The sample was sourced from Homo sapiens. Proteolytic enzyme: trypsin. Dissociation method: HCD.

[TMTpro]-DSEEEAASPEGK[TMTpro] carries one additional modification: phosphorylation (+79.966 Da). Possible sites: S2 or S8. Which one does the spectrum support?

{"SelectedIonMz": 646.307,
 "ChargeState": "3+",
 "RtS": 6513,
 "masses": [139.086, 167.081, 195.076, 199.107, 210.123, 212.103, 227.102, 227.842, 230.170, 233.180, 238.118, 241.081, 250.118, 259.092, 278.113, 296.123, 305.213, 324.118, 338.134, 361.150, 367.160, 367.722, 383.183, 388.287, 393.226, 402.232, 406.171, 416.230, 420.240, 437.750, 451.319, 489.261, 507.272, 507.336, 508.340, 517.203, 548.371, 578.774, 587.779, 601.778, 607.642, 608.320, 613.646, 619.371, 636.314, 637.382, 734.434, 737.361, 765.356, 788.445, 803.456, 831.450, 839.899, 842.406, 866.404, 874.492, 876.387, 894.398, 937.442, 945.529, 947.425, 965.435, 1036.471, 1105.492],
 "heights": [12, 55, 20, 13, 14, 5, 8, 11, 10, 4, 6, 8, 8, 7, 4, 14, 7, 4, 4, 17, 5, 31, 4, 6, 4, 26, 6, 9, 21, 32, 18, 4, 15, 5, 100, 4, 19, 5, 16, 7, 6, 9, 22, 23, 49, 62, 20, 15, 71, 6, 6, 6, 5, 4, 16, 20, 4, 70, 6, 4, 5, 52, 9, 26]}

The modification is placed on S8, which gives [TMTpro]-DSEEEAAS[Phospho]PEGK[TMTpro]. Supporting ion data: b4 at 765.356, b5 at 894.398 and b6 at 965.435. Fit: S8, not S2.

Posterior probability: 99%
Peak annotations: y2 = 508.340 | b4 = 765.356 | b5 = 894.398 | y3 = 637.382 | b6 = 965.435 | b3 = 636.314 | y6-H3PO4^2+ = 437.750 | y4^2+ = 367.722 | b8-H3PO4 = 1105.492 | y5-H3PO4^2+ = 402.232 | y3-H2O = 619.371 | parent-H3PO4^3+ = 613.646 | b1 = 420.240 | y4 = 734.434 | y6-H3PO4 = 874.492 | y1 = 451.319 | a5 = 866.404 | a4 = 737.361 | b2 = 507.272 | PE-CO internal = 199.107 | b7 = 1036.471 | a3 = 608.320 | EE-H2O internal = 241.081 | PE internal = 227.102 | cleaved tag = 305.213 | EE internal = 259.092 | a6 = 937.442 | y5-H3PO4 = 803.456 | b6-H2O = 947.425 | b5-H2O = 876.387 | y7-H3PO4 = 945.529 | b2-H2O = 489.261